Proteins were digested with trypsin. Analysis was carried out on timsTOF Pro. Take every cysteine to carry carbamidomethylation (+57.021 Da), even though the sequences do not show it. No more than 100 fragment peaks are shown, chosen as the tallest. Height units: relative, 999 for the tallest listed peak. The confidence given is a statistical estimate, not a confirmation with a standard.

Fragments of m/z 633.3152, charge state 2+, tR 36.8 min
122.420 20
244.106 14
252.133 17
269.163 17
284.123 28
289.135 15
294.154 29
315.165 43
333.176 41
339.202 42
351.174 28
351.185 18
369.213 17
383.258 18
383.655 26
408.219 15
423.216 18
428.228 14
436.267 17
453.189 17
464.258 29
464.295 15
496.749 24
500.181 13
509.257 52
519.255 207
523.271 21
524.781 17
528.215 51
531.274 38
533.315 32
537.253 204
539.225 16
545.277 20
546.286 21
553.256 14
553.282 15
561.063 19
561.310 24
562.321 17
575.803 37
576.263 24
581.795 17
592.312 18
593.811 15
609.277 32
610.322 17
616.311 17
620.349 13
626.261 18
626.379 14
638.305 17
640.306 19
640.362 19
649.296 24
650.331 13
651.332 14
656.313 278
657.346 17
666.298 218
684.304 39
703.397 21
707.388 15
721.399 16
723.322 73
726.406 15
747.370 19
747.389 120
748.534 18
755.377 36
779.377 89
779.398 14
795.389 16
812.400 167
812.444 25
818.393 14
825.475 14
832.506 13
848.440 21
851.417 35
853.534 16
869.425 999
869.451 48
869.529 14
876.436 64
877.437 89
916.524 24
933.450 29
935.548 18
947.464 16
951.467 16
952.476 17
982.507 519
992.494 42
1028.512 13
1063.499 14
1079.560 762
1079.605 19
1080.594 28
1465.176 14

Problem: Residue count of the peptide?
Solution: Its length is 12 residues.

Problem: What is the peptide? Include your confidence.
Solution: DAPIGGVHWEGK (very high, 99%)

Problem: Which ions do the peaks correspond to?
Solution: 333.176 = y3+, 519.255 = y4+, 656.313 = y5+, 755.377 = y6+, 812.400 = y7+, 869.425 = y8+, 982.507 = y9+, 1079.560 = y10+, 575.803 = y11++, 284.123 = b3+, 610.322 = b7+, 747.370 = b8+, 933.450 = b9+, 315.165 = y3-H2O+, 638.305 = y5-H2O+, 851.417 = y8-H2O+, 531.274 = y10-H2O++, 592.312 = b7-H2O+, 294.154 = internal GVH, 339.202 = internal APIG, 351.174 = internal GGVH, 423.216 = internal VHW, 453.189 = internal HWE, 561.310 = internal PIGGVH